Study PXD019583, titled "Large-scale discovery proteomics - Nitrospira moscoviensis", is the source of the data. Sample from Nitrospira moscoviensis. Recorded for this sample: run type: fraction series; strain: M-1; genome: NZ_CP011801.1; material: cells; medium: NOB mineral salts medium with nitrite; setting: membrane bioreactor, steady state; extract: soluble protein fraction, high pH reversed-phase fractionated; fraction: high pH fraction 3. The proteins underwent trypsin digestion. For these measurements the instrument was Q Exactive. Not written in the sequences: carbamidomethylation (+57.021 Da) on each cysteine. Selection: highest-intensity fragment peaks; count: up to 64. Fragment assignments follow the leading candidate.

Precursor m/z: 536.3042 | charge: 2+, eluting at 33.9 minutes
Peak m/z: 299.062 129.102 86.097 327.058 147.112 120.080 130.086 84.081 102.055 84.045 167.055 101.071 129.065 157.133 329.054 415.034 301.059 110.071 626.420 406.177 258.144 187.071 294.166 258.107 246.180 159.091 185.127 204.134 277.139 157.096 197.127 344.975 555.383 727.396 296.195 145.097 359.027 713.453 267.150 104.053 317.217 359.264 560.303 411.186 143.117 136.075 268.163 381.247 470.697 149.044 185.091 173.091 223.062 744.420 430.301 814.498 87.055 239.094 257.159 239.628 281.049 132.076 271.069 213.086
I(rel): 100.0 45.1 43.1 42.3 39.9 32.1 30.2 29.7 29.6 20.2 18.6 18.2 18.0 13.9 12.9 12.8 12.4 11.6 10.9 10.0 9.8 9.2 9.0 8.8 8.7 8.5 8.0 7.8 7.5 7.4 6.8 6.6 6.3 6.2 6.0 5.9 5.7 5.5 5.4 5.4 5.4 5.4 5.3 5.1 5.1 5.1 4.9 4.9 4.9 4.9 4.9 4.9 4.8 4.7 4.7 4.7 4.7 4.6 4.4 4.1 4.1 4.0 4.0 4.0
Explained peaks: 147.11: y1+ +K, 246.18: y2+ +V, 359.26: y3+ +L, 430.30: y4+ +A, 626.42: y6+ +PV, 713.45: y7+ +S, 814.50: y8+ +T, 129.07: b2+ +AG, 258.11: b3+ +E, 129.10: y1-H2O+, 130.09: y1-NH3+, 101.07: a2+, 268.16: int. PVA, 381.25: int. PVAL, 84.05: E-H2O immonium, 84.08: K-NH3 immonium, 86.10: L/I immonium, 102.06: E immonium
Rank 1: AGETSPVALVK [very strong]
Elemental formula: C47H82N12O16
Calculated monoisotopic mass: 1070.5972 Da
Precursor mass error: -3.1 ppm
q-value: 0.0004
Observed mass: 1070.594 Da